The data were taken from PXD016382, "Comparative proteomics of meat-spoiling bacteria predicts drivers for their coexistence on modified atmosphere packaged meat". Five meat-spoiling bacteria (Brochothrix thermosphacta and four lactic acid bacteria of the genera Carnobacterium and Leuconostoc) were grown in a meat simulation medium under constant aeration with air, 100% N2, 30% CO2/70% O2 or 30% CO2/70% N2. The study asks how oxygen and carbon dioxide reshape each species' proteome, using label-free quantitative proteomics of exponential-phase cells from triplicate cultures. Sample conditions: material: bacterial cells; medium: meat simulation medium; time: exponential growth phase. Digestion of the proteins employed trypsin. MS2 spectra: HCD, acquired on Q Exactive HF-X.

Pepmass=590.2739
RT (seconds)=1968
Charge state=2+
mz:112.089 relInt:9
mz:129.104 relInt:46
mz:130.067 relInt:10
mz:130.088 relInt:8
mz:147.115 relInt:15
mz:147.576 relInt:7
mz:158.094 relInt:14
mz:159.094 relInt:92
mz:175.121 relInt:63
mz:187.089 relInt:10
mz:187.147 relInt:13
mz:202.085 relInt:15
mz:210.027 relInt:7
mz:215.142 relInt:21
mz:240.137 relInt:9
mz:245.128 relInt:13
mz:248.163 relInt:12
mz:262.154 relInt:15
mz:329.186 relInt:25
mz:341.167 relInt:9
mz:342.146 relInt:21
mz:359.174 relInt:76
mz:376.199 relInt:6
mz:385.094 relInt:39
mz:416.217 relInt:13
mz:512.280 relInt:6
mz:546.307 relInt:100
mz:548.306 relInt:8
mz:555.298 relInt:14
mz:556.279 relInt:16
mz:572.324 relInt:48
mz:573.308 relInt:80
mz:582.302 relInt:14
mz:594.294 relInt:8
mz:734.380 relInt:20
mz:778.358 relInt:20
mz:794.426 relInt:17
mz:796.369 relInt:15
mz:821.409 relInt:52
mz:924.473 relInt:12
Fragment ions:
130.088  y1-NH3
147.115  y1
159.094  immonium W
248.163  y2
359.174  y7-NH3²⁺
734.380  y7
821.409  y8
Best hit: DGWSSENGVTK (0.90)
PTMs: none | Molecular formula: C49H74N14O20 | Monoisotopic mass: 1178.5204 Da | Share of listed intensity explained: 28% | Bond coverage: 4 of 10 | Protein: Lysin (C122C_1917, A0ABM9UYV9) | Protein positions: 237-247 | Neutral mass: 1178.533 Da | Residues the ladder does not order: D1-W3, S5-V9